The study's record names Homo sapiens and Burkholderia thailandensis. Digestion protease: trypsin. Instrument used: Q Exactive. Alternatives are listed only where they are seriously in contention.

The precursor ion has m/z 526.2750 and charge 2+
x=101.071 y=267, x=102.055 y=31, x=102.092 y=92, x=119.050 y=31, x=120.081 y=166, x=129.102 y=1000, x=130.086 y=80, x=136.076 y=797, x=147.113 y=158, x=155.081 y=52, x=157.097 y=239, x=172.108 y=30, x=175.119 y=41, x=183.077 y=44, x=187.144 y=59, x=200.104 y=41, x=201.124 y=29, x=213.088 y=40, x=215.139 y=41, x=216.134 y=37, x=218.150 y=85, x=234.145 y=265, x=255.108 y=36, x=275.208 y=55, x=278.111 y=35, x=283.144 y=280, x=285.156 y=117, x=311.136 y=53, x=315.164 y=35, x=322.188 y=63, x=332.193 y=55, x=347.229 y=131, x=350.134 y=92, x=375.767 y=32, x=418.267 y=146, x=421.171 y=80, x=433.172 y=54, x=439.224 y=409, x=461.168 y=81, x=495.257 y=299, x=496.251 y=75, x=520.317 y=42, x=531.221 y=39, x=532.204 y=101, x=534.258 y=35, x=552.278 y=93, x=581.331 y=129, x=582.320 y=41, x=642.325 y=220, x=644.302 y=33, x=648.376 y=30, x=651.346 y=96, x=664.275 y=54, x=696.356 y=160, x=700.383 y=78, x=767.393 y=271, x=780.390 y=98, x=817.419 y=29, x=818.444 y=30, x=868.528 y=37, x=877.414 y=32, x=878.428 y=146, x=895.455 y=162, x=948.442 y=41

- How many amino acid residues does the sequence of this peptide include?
  The peptide is 10 residues long.

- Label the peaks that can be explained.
  - y1, 147.113
- y2, 234.145
- y3, 347.229
- y4, 418.267
- y5, 581.331
- y6, 696.356
- y7, 767.393
- y8, 895.455
- b2, 157.097
- b3, 285.156
- y1-NH3, 130.086
- y2-H2O, 216.134
- y8-NH3, 878.428
- y8-H2O(2+), 439.224
- a2, 129.102
- internal QA-CO, 172.108
- internal QA, 200.104
- internal LS, 201.124
- internal ADY, 350.134
- internal ADYA, 421.171
- Q immonium, 101.071
- Y immonium, 136.076

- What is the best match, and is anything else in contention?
  GVQADYALSK, almost certain, 99%

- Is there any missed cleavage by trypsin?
  None were missed.

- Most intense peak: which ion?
  Assignment for m/z 129.102: a2, i.e. the first 2 residues (GV), charge 1+, minus CO.

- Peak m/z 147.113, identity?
  That peak, m/z 147.113, is y1: the last residue (K), charge 1+.